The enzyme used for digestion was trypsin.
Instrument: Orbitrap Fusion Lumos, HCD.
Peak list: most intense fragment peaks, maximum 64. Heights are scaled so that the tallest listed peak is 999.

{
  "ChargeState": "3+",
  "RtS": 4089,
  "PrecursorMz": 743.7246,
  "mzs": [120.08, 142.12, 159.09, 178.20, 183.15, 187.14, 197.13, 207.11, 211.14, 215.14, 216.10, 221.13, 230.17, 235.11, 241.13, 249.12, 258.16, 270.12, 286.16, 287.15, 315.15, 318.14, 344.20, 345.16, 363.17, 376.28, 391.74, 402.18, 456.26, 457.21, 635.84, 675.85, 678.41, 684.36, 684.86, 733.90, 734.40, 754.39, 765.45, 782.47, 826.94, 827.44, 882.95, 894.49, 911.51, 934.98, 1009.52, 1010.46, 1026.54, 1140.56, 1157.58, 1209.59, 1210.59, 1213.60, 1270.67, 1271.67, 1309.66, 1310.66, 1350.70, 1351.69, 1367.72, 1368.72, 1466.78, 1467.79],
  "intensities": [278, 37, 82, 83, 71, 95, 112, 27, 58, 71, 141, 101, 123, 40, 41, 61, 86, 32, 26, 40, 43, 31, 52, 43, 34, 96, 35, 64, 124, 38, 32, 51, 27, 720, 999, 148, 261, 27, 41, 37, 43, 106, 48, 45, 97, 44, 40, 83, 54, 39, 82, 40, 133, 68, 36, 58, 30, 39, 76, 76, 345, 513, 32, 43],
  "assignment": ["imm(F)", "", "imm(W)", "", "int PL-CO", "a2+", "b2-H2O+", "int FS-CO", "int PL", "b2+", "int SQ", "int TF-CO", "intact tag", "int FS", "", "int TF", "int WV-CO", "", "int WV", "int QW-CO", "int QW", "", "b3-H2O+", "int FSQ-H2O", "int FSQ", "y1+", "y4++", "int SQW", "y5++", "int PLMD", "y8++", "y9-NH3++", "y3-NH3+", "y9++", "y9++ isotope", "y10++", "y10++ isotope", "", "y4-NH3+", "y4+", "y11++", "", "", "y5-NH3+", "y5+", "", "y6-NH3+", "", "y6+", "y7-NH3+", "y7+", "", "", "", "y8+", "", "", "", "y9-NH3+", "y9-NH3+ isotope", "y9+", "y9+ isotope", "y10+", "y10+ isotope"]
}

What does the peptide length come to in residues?
Peptide length = 16 residues.

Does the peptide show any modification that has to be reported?
Yes, this peptide has a TMT 6/10/11-plex tag on K16.

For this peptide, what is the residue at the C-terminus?
It is lysine (K).

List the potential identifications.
{"ITFSQWVPLMDESYRK[TMT6plex]": 0.99}

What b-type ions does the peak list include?
b2.

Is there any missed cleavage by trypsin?
1 found, after R15.

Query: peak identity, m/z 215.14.
The signal at m/z 215.14 is annotated b2+: the first 2 residues (IT), charge 1+.

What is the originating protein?
Bifunctional epoxide hydrolase 2 (Ephx2, P34914), residues 58 to 73.